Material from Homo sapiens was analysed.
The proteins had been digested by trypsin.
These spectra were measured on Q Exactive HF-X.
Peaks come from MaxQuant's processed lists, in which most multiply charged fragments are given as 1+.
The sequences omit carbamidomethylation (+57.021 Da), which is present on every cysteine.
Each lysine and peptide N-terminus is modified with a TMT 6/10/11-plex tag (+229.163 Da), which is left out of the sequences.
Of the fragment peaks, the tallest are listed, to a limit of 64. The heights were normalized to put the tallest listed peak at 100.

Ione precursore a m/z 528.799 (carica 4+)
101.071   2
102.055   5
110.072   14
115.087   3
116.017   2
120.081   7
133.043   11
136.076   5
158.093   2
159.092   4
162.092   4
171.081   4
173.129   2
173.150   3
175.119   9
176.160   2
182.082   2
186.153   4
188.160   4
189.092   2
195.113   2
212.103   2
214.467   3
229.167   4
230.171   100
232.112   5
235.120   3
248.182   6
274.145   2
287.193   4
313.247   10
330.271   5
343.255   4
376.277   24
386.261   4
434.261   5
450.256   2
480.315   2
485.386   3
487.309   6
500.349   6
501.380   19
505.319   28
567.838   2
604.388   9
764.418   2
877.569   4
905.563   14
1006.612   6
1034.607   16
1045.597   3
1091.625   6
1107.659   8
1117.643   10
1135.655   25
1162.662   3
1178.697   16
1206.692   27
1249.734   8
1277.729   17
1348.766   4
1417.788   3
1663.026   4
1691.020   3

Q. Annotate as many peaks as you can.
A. immonium E at 102.06, immonium F at 120.08, immonium C(cam) at 133.04, whole tag at 230.17, b1 at 287.19, y1 at 376.28, b2 at 434.26, y2-H2O at 487.31, y2 at 505.32, y3 at 604.39, y4 at 764.42, a4 at 877.57, b4 at 905.56, a5 at 1006.61, b5 at 1034.61, a6 at 1107.66, b6-H2O at 1117.64, b6 at 1135.66, a7 at 1178.70, b7 at 1206.69, a8 at 1249.73, b8 at 1277.73, b9 at 1348.77

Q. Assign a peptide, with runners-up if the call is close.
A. GFNKETAAACVEK - confident

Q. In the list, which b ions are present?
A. b1, b2, b4, b5, b6, b7, b8 and b9.

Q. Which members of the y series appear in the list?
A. y1, y2, y3 and y4.

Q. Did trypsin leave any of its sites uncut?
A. The enzyme failed to cut after K4, giving a count of 1.

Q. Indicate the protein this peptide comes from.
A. Translin (TSN, Q15631), residues 216 to 228.